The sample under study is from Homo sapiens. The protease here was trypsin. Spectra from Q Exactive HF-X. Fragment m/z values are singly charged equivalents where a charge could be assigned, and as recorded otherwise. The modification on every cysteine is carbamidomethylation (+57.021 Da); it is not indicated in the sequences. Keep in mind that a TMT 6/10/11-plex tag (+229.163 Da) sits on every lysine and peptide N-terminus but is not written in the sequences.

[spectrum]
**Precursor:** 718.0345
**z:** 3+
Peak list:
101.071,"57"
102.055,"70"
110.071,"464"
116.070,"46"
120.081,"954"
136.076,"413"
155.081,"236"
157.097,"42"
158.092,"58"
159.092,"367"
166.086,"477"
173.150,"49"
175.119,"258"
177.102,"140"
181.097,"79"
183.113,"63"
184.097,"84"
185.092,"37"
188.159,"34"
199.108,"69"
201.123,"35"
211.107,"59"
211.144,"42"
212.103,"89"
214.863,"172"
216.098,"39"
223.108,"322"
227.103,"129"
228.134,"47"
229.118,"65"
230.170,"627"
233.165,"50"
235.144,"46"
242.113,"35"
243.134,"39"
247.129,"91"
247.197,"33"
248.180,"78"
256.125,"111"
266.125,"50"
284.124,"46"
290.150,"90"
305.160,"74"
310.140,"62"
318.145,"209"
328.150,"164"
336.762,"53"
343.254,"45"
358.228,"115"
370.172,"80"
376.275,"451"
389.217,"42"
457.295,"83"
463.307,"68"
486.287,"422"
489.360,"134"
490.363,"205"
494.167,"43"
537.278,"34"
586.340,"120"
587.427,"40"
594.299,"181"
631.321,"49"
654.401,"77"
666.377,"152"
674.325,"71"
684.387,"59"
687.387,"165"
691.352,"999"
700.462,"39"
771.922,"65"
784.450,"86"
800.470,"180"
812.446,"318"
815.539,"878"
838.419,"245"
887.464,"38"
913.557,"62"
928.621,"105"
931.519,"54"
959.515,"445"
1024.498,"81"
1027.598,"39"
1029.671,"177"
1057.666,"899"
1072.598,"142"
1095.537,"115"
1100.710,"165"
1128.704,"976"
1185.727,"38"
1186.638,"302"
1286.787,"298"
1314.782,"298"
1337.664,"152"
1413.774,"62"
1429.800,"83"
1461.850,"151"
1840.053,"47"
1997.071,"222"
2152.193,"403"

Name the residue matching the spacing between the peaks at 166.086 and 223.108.
The interval measures 57.022 and matches glycine (G), residue mass 57.021.

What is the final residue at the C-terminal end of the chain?
F, phenylalanine.

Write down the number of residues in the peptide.
Number of residues: 17.

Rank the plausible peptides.
QQPTQFINPETPGYVGF
Probability: 0.99

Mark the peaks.
101.071 (imm. Q), 102.055 (imm. E), 120.081 (imm. F), 136.076 (imm. Y), 166.086 (y1), 223.108 (y2), 230.170 (tag ion), 310.140 (PET-H2O internal), 318.145 (PGY internal), 328.150 (PET internal), 358.228 (b1), 389.217 (QFI internal), 486.287 (b2), 666.377 (b4-H2O), 684.387 (b4), 784.450 (a5), 812.446 (b5), 931.519 (a6), 959.515 (b6), 1072.598 (b7), 1186.638 (b8)